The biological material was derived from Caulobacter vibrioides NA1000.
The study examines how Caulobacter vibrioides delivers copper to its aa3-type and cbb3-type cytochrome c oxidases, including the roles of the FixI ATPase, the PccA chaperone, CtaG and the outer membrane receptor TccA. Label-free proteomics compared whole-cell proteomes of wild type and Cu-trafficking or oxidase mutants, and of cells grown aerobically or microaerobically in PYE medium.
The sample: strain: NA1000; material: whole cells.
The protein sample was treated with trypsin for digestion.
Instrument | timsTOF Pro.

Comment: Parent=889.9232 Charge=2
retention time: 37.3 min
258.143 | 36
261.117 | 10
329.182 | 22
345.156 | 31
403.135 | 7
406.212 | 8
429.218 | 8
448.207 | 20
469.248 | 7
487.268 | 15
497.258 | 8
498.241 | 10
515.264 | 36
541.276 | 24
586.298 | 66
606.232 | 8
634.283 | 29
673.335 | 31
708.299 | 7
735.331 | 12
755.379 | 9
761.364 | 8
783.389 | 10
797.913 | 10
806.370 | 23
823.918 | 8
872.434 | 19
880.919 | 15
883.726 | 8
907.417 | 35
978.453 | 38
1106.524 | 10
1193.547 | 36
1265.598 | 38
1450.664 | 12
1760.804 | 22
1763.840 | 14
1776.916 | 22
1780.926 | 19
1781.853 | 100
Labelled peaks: {"586.298": "b6+", "978.453": "y9+", "258.143": "b3+", "1193.547": "y11+", "515.264": "b5+", "907.417": "y8+", "345.156": "int(WAS)", "673.335": "b7+", "634.283": "y5+", "806.370": "y7+", "329.182": "b4+", "448.207": "y4+", "872.434": "b9+", "880.919": "p-H2O++", "487.268": "a5+", "735.331": "y6+", "1450.664": "y13+", "1106.524": "y10+", "783.389": "b8-H2O+", "497.258": "b5-H2O+", "761.364": "y14++"}
Likeliest peptide: SGLAWASQATATWN[+0.9840]GEK (prob. 95%)
Modifications: deamidation on N14
Formula: C78H115N21O27
Calculated monoisotopic mass: 1777.8271 Da
Mass error: +2.7 ppm
Species: Caulobacter vibrioides
Precursor neutral mass: 1777.832 Da
Residues the ladder does not order: S1-L3, N14-K17